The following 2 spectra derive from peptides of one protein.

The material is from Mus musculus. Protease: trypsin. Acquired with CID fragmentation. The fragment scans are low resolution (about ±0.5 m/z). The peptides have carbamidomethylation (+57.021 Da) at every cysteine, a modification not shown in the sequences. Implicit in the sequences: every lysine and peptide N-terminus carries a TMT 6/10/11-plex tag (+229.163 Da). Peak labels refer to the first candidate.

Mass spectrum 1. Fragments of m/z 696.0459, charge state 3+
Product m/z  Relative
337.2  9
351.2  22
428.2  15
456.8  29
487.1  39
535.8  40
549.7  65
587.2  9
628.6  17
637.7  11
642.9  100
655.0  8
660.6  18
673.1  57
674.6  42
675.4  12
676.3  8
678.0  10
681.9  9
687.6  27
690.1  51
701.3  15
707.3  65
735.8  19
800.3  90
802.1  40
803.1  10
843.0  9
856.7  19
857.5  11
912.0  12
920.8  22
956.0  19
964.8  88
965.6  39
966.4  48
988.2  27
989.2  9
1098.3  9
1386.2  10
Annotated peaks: 487.1: y4, 673.1: y6 +GE, 337.2: y6 2+, 802.1: y7 +E, 988.2: y8 +W, 587.2: b1 +K, 701.3: b2 +N, 351.2: b2 2+, 428.2: b4 2+ +PG, 456.8: b5 2+ +G, 1098.3: b6 +W, 549.7: b6 2+, 642.9: b7 2+ +W, 707.3: b8 2+ +E, 735.8: b9 2+ +G, 800.3: b10 2+ +E, 856.7: b11 2+ +L, 920.8: b12 2+ +Q, 690.1: parent-H2O 3+, 803.1: y7 isotope, 989.2: y8 isotope
Proposed sequence: KNPGGWWEGELQAR
ID confidence: very high, 99%

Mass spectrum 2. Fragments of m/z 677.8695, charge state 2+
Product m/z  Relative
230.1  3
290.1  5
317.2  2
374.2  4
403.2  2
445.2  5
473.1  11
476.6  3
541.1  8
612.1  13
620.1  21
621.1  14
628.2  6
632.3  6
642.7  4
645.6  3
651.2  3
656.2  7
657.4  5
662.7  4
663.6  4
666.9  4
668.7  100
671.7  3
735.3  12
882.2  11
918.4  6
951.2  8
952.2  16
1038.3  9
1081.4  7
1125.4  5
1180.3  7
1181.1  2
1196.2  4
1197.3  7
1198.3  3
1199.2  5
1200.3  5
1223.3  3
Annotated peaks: 735.3: y6, 882.2: y7 +F, 1038.3: y9 +GV, 317.2: b1 +S, 374.2: b2 +G, 473.1: b3 +V, 620.1: b4 +F, 918.4: b7 +PSN, 1081.4: b8 +Y, 1180.3: b9 +V, 445.2: a3, 668.7: parent-H2O 2+, 1181.1: b9 isotope
Proposed sequence: SGVFPSNYVR
ID confidence: very high, 99%

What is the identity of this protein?
Intersectin-1 (Itsn1, Q9Z0R4).